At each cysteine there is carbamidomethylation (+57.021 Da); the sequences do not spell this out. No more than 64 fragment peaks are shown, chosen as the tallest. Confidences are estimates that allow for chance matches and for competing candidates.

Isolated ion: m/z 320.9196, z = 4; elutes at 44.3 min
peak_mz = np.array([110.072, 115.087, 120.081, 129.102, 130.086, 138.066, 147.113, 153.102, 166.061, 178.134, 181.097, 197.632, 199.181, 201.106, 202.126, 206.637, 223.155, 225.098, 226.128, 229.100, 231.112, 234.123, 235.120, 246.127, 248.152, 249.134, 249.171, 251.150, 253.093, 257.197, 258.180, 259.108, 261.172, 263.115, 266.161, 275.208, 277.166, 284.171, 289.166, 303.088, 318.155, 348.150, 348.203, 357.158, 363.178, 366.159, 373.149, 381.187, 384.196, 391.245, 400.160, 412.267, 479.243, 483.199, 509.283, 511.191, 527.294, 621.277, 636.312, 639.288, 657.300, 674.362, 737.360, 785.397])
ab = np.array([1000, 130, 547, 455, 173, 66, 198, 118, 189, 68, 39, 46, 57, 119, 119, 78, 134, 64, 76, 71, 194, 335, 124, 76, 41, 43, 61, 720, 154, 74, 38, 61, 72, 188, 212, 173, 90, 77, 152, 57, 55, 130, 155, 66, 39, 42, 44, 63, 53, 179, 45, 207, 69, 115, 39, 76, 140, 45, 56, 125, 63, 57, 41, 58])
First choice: LHPMQFDHKK
Estimated confidence: near certain
Could also be: none close
Elemental formula: C58H89N17O14S; Calculated monoisotopic mass: 1279.6496 Da; Matched intensity: 61%; Protein match: Mediator of RNA polymerase II transcription subunit 7 (MED7, O43513); Species: Homo sapiens; Measured neutral mass: 1279.649 Da; Stretches of unproven order: L1-H2
Peak annotations:
mz,ion
110.07,imm(H)
120.08,imm(F)
129.10,y1-18
130.09,y1-17
147.11,y1
201.11,internal-PM-28
206.64,y3^2+
223.16,a2
225.10,internal-DH-28
229.10,internal-PM
235.12,internal-HP
251.15,b2
253.09,internal-DH
257.20,y2-18
258.18,y2-17
266.16,internal-HK
275.21,y2
348.20,b3
357.16,internal-PMQ
366.16,internal-HPM
381.19,internal-DHK
400.16,internal-FDH
412.27,y3
479.24,b4
509.28,y4-18
527.29,y4
674.36,y5
785.40,y6-17

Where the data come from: The material is from Homo sapiens. Recorded for this sample: strain: HEK293T; material: cells; method: Q Exactive, data-dependent MS/MS. Peptides were generated by digestion with trypsin. Fragmentation used: HCD.